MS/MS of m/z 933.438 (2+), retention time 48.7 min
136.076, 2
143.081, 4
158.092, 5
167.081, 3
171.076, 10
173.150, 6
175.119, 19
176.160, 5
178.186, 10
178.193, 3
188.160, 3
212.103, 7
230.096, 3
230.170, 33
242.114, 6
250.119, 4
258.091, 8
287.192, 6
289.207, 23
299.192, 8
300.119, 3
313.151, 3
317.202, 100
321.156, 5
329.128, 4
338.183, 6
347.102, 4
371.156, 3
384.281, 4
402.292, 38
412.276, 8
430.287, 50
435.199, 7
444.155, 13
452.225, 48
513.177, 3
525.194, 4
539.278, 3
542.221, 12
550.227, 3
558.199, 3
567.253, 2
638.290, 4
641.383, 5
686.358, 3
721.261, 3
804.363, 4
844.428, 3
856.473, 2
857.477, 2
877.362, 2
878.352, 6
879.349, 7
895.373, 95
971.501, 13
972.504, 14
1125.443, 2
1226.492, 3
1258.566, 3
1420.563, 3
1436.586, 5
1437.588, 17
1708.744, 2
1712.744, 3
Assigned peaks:
175.119: y1+ +R
338.183: y2+ +Y
452.225: y3+ +N
567.253: y4+ +D
638.290: y5+ +A
895.373: y7+ +PC(cam)
1436.586: y12+
317.202: b1+ +(tmt)-S
430.287: b2+ +I
641.383: b4+ +PN
856.473: b6+ +TN
971.501: b7+ +D
158.092: y1-NH3+
321.156: y2-NH3+
435.199: y3-NH3+
550.227: y4-NH3+
877.362: y7-H2O+
878.352: y7-NH3+
412.276: b2-H2O+
289.207: a1+
402.292: a2+
212.103: int. PN
230.096: int. PC(cam)-CO
258.091: int. PC(cam)
313.151: int. PNT
329.128: int. PC(cam)A
347.102: int. C(cam)AD
444.155: int. DPC(cam)A
542.221: int. PNTND
558.199: int. PC(cam)ADN
721.261: int. PC(cam)ADNY
136.076: imm. Y
230.170: cleaved tag
857.477: b6+ M+1
879.349: y7-NH3+ M+1
972.504: b7+ M+1
Sequences that fit:
1. (tmt)-SIPNTNDPC(cam)ADNYR (confidence 0.99)
Modified residues: a TMT 6/10/11-plex tag on the N-terminus and carbamidomethylation on C9
Molecular formula: C74[13C]4H121N22[15N]O28S
Intensity explained: 81%
Bond coverage: 10 of 13
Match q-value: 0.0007
From protein: Mast cell carboxypeptidase A (CPA3, P15088)
Position in protein: 260-273
Observed mass: 1864.861 Da
Peptide ends: one end was not made by the enzyme
Residues the ladder does not order: P3-N4, T5-N6, P8-C9

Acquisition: Organism: Homo sapiens. Enzyme: trypsin. Spectra were recorded on Q Exactive using HCD fragmentation.